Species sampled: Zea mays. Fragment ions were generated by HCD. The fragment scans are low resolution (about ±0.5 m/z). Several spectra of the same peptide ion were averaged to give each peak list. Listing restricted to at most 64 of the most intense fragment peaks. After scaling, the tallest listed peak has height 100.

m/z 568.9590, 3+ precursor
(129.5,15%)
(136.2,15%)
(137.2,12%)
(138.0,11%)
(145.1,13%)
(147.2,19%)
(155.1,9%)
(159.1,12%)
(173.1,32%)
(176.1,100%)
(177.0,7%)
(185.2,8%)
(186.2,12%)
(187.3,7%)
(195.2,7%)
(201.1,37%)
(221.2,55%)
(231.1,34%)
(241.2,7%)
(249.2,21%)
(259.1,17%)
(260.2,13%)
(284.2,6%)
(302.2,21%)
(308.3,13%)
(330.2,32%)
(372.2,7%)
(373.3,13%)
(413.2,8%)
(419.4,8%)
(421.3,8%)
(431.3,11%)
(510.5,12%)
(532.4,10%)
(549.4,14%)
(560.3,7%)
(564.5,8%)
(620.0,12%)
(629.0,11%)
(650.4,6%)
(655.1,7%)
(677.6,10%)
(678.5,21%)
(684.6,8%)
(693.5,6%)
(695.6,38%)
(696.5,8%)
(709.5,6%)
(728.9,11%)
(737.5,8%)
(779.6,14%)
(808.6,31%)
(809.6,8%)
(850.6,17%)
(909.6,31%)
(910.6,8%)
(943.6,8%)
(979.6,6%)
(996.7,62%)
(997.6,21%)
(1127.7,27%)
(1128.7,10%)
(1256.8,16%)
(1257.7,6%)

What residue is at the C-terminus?
K, that is, lysine.

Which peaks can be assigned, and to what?
147.2 is y_1, 373.3 is y_3, 510.5 is y_4, 284.2 is y_5 2+, 695.6 is y_6, 808.6 is y_7, 909.6 is y_8, 996.7 is y_9, 1127.7 is y_10, 564.5 is y_10 2+, 1256.8 is y_11, 629.0 is y_11 2+, 693.5 is y_12 2+, 728.9 is y_13 2+, 779.6 is y_14 2+, 249.2 is b_2, 709.5 is b_6, 549.4 is y_5-H2O, 677.6 is y_6-H2O, 678.5 is y_6-NH3, 979.6 is y_9-NH3, 620.0 is y_11-H2O 2+, 684.6 is y_12-H2O 2+, 231.1 is b_2-H2O, 302.2 is b_3-H2O, 431.3 is b_4-H2O, 560.3 is b_5-H2O, 221.2 is a_2, 421.3 is a_4, 696.5 is y_6 M+1, 809.6 is y_7 M+1, 910.6 is y_8 M+1, 997.6 is y_9 M+1, 1128.7 is y_10 M+1, 1257.7 is y_11 M+1

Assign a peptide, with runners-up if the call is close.
FTAEEMSTLQGHLLK
Reliability: 0.99

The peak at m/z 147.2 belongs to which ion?
The peak at m/z 147.2 is assigned to y_1, which represents the last residue (K), charge 1+.